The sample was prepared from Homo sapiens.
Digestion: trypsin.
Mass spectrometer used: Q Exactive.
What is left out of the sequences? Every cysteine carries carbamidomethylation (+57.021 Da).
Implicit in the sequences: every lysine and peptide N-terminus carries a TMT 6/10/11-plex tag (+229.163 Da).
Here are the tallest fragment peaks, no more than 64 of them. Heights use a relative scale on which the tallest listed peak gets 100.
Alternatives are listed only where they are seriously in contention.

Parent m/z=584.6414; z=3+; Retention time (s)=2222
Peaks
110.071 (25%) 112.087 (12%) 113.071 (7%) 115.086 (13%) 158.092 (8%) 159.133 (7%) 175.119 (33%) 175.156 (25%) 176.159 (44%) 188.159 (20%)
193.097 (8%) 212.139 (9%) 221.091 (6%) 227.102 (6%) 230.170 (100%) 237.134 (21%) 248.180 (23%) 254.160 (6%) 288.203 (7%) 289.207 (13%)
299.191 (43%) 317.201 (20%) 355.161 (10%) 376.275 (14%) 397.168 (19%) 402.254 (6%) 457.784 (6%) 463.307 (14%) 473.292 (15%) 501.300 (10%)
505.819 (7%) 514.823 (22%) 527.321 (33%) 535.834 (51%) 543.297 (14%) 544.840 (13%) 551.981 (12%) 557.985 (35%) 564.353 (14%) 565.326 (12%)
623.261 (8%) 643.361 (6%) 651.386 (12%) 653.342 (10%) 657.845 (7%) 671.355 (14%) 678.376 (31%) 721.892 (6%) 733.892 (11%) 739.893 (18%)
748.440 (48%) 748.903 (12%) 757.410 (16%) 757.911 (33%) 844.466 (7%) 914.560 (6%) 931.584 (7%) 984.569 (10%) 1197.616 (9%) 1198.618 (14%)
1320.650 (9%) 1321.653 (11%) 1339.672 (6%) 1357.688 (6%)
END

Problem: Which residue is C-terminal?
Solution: Lysine, symbol K.

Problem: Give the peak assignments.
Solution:
376.275 y1 +K
463.307 y2 +S
564.353 y3 +T
651.386 y4 +S
748.440 y5 +P
501.300 y7^2 +PR
565.326 y8^2 +Q
678.376 y10^2 +PE
397.168 b1 +S[Phospho]
623.261 b3 +PE
984.569 y7-17
653.342 b4-98
551.981 prec-98^3
112.087 imm(R-17)
230.170 cleaved tag

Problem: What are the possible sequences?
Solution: S[Phospho]PEQPRPSTSK
Conf.: confident

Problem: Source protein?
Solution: Protein PML (PML, P29590), residues 505 to 515.